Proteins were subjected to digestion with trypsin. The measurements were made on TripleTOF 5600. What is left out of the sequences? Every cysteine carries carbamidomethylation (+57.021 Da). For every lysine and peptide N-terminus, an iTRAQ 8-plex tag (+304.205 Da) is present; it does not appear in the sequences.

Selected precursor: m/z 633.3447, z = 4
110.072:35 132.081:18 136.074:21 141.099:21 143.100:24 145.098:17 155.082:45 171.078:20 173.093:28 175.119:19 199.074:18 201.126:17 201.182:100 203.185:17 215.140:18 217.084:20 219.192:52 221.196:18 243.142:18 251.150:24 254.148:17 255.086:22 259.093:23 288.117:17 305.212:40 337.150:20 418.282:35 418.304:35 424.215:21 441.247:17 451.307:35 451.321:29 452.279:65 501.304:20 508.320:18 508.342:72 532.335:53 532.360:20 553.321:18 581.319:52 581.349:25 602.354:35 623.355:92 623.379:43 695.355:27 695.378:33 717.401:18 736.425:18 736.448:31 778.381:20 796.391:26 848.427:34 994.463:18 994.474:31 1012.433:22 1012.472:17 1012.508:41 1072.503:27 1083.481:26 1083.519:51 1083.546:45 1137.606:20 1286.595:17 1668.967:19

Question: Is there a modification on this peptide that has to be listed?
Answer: No modifications to list.

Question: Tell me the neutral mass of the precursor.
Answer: 2529.350 Da [(m/z − 1.00728) × 4].

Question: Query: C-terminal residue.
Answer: The residue is lysine (K).

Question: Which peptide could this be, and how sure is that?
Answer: FENTSEALEAATLLIDGK
Posterior probability: 0.99
Lower-ranked matches: n/a

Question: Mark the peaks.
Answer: {"y3": 623.355, "y2": 508.342, "b1": 452.279, "y7^2": 532.335, "b2": 581.319, "b7": 1083.519, "intact tag": 305.212, "b3": 695.378, "y4": 736.448, "b6-H2O": 994.474, "y1": 451.321, "a2": 553.321, "int SEA": 288.117, "b6": 1012.472}

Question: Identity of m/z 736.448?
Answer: The peak at m/z 736.448 belongs to y4, i.e. the last 4 residues (IDGK), charge 1+.